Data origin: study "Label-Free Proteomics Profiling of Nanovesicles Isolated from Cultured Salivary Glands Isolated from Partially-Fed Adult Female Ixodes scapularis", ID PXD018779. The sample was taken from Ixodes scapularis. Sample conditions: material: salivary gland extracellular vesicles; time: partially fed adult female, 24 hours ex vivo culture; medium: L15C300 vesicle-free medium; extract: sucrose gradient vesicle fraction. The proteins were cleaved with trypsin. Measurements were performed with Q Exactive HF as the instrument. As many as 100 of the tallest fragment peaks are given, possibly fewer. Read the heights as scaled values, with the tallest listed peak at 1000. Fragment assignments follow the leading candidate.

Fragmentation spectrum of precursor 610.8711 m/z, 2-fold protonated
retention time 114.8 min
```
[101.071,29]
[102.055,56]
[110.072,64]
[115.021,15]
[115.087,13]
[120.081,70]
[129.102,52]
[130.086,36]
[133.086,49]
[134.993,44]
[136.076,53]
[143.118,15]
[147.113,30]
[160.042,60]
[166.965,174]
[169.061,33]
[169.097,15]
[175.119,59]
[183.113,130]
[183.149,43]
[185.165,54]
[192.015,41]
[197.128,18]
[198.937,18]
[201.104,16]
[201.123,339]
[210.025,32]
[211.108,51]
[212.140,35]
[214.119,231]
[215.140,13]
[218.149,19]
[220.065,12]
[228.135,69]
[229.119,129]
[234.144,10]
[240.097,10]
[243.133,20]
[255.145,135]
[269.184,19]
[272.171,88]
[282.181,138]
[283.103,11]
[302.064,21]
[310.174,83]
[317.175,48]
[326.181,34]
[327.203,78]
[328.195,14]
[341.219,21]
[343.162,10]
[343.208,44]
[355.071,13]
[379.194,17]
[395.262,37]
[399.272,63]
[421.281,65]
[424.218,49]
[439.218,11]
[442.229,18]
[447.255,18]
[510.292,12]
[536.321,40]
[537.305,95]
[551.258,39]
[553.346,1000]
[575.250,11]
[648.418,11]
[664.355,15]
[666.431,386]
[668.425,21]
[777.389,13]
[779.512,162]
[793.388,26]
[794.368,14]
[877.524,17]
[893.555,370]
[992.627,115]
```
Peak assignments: 102.055: a_1, 169.097: int(AP), 175.119: y_1, 201.123: a_2, 211.108: b_2-H2O, 214.119: int(VN), 228.135: int(NL), 229.119: b_2, 255.145: y_2-NH3, 272.171: y_2, 282.181: int(PLA), 310.174: b_3-H2O, 326.181: y_3-NH3, 327.203: int(VNL), 341.219: int(NLL), 343.208: y_3, 395.262: int(LPLA), 424.218: b_4-H2O, 442.229: b_4, 536.321: y_5-NH3, 537.305: b_5-H2O, 553.346: y_5, 666.431: y_6, 779.512: y_7, 893.555: y_8, 992.627: y_9
Candidate peptides:
1) EVVNLLPLAPR: high
Modified residues: none; Theoretical neutral mass: 1219.7289 Da; Bonds covered: 8 of 10; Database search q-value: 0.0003; Protein: Putative aquaporin major intrinsic protein family (A0A4D5RZB6); Organism: Ixodes scapularis; Stretches of unproven order: E1-V2, P7-L8